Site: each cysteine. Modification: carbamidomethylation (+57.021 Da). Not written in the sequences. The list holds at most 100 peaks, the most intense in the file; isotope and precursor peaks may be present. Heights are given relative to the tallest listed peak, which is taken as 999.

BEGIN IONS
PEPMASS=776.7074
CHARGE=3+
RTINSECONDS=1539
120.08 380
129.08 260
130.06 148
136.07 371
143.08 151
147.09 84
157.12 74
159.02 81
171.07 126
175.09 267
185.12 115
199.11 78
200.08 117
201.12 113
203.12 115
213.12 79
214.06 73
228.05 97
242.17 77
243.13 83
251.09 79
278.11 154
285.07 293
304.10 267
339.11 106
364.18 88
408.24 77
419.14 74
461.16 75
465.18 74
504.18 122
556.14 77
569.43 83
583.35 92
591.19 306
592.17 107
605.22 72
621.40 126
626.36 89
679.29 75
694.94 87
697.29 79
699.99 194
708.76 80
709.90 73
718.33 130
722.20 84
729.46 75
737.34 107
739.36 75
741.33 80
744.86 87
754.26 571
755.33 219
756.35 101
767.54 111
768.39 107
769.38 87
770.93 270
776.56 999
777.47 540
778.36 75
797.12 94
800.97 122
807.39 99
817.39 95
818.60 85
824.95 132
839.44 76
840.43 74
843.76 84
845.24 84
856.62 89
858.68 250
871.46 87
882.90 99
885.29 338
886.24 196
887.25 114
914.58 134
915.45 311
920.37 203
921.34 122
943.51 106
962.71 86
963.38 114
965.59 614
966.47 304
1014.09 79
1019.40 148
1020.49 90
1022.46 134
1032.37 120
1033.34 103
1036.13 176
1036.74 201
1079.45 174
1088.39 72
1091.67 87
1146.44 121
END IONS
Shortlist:
* TTPEHIQIVYNFMYSNNTR: 99%
Mods: none | Elemental formula: C103H154N28O32S | Monoisotopic mass: 2327.1005 Da | Mass error: -0.0 ppm | Matched intensity: 29% | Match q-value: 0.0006 | Protein: Polycomb protein Su(z)12 (Su(z)12, Q9NJG9) | Position in protein: 384-402 | Organism: Drosophila melanogaster | Neutral mass: 2327.100 Da
Marked peaks: 120.08 F immonium, 136.07 Y immonium, 175.09 y1, 203.12 b2, 504.18 y4, 591.19 y5, 592.17 y5 M+1, 679.29 b6, 722.20 b12 2+, 754.26 y6, 755.33 y6 M+1, 770.93 p-H2O 3+, 807.39 b7, 885.29 y7, 886.24 y7 M+1, 920.37 b8, 921.34 b8 M+1, 1019.40 b9, 1020.49 b9 M+1, 1032.37 y8, 1146.44 y9

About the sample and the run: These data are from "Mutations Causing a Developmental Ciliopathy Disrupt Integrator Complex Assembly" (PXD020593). The study covers Drosophila melanogaster and Homo sapiens. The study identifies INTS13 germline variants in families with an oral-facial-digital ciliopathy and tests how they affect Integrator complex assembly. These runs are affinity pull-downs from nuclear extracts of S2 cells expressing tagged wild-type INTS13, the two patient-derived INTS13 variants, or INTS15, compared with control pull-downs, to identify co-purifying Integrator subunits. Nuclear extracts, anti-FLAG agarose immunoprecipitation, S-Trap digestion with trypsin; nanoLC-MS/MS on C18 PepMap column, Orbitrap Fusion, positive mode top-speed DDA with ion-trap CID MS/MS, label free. Enzyme: trypsin. Instrument: Orbitrap Fusion. Fragment tolerance: 0.5 m/z.